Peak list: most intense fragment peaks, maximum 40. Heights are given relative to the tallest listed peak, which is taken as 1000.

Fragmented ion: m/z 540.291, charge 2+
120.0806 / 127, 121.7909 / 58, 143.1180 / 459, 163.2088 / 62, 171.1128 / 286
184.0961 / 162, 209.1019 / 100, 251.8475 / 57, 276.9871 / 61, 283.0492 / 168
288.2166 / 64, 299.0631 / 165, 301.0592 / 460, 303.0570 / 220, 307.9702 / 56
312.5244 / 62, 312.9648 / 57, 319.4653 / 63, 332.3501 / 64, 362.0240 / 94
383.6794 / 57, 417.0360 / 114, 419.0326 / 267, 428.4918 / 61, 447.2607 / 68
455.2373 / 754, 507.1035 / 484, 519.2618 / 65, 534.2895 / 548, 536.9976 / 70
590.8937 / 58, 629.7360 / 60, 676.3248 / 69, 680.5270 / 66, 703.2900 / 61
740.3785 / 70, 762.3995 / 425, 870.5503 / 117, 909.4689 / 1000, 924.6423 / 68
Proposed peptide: AVFK(+100.02)SAAASK (90%)
Modified residues: succinylation on K4 | Molecular formula: C48H78N12O16 | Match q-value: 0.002 | Organism: Saccharomyces cerevisiae | Precursor neutral mass: 1078.567 Da
Annotation: 447.2607: y5 | 534.2895: y6 | 762.3995: y7 | 909.4689: y8 | 455.2373: y8(2+) | 171.1128: b2 | 143.1180: a2 | 120.0806: Imm-F

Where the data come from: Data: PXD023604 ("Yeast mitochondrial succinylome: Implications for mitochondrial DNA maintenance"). Sample organism: Saccharomyces cerevisiae. Experimental condition: material: mitochondria (mitoplasts); genotype: wild type; extract: anti-succinyllysine enrichment. Protein digestion was performed with trypsin. Note that the data were acquired on LTQ Orbitrap Elite with HCD fragmentation.